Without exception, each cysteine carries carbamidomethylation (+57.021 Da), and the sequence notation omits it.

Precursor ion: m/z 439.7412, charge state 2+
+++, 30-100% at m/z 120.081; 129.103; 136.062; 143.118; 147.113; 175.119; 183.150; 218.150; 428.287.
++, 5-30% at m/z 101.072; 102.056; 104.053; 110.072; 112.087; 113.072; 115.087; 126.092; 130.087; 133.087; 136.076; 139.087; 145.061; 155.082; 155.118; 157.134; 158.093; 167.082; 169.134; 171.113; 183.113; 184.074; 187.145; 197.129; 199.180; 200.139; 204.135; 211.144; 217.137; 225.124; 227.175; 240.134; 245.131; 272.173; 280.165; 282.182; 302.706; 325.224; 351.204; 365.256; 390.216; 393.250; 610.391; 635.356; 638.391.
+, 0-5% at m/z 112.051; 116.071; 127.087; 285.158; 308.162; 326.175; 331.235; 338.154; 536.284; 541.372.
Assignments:
| m/z | ion |
|---|---|
| 147.113 | y1 +K |
| 218.150 | y2 +A |
| 331.235 | y3 +I |
| 428.287 | y4 +P |
| 541.372 | y5 +L |
| 171.113 | b2 +GL |
| 129.103 | y1-H2O |
| 130.087 | y1-NH3 |
| 200.139 | y2-H2O |
| 610.391 | y6-H3PO4 |
| 240.134 | b3-H3PO4 |
| 143.118 | a2 |
| 282.182 | internal PIA |
Suggested sequence: GLS[Phospho]LPIAK (confident)
Mods: phosphorylation on S3 | Theoretical neutral mass: 877.4674 Da | Precursor error: +0.5 ppm | Intensity explained: 39% | Bond coverage: 6 of 7 | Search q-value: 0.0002 | Observed mass: 877.468 Da

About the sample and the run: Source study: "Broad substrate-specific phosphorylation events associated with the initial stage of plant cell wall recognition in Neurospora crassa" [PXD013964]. The sample was taken from Neurospora crassa. Experimental condition: strain: FGSC 2489; genotype: wild type; medium: Vogel's salts, pre-grown on 2% sucrose; treatment: D-xylose; dose: 2 mM; time: 2 minute; extract: IMAC phosphopeptide enrichment. Protease: trypsin. The spectra were recorded on Q Exactive.